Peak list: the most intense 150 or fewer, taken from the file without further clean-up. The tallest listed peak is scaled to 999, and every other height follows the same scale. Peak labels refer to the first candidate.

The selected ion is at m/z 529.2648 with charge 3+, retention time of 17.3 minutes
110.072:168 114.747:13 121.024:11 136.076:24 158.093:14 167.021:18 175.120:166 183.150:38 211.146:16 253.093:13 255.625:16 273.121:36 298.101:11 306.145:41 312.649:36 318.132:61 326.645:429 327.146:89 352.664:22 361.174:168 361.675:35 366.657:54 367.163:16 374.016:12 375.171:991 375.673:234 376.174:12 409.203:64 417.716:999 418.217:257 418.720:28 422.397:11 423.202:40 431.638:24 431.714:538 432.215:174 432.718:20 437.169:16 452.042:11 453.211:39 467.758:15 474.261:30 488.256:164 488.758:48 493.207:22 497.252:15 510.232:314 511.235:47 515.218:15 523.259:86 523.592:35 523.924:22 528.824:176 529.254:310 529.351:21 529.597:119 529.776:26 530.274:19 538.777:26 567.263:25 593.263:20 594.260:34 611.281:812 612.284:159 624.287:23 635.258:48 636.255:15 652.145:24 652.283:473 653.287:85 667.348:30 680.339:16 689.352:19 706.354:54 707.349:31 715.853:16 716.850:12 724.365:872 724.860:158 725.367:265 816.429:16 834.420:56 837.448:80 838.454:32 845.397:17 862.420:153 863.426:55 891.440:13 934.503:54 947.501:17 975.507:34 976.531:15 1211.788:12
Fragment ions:
- y1, 175.120
- y3, 453.211
- y4, 510.232
- y5, 611.281
- y5²⁺, 306.145
- y6, 724.365
- y7, 837.448
- y8, 934.503
- y8²⁺, 467.758
- y11²⁺, 667.348
- b2, 253.093
- b5, 652.283
- b5²⁺, 326.645
- b6²⁺, 375.171
- b7, 862.420
- b7²⁺, 431.714
- b8, 975.507
- b8²⁺, 488.256
- b9²⁺, 538.777
- y1-NH3, 158.093
- y2-NH3, 273.121
- y4-NH3, 493.207
- y6-H2O, 706.354
- y12-H2O²⁺, 715.853
- b5-NH3, 635.258
- b5-NH3²⁺, 318.132
- b6-NH3²⁺, 366.657
- b7-NH3, 845.397
- b7-NH3²⁺, 423.202
- a5, 624.287
- a7, 834.420
- p-H2O³⁺, 523.259
- int PL-CO, 183.150
- int PL, 211.146
- int TGYD, 437.169
- int RENP, 497.252
- immonium H, 110.072
- immonium Y, 136.076
- b5²⁺ iso1, 327.146
- b6²⁺ iso1, 375.673
- b6²⁺ iso2, 376.174
- b7²⁺ iso1, 432.215
- b7²⁺ iso2, 432.718
- b8²⁺ iso1, 488.758
- y4 iso1, 511.235
- p-H2O³⁺ iso1, 523.592
- p-H2O³⁺ iso2, 523.924
- y5 iso1, 612.284
- b5 iso1, 653.287
- y6 iso1, 725.367
- y7 iso1, 838.454
- b7 iso1, 863.426
Call: HDRENPLLTGYDR, 0.99
Modified residues: none
Precursor mass error: +5.1 ppm
Share of listed intensity explained: 72%
Bond coverage: 8 of 12
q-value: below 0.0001
Source protein: Phosphomethylpyrimidine synthase (thiC, Q72C73)
Taxon: Nitratidesulfovibrio vulgaris
Measured neutral mass: 1584.773 Da
Order not fixed by the main ion series: H1-D2, R3-N5, Y11-D12

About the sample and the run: Species in the dataset: Nitratidesulfovibrio vulgaris str. Hildenborough and Methanococcus maripaludis S2. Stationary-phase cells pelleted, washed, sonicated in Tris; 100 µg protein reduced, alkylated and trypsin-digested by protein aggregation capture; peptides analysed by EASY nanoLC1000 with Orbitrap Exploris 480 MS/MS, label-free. The sample: material: whole cells; medium: CCMA medium, anaerobic, 37 °C; time: stationary phase. The protease used was trypsin. Instrument: Orbitrap Exploris 480, HCD.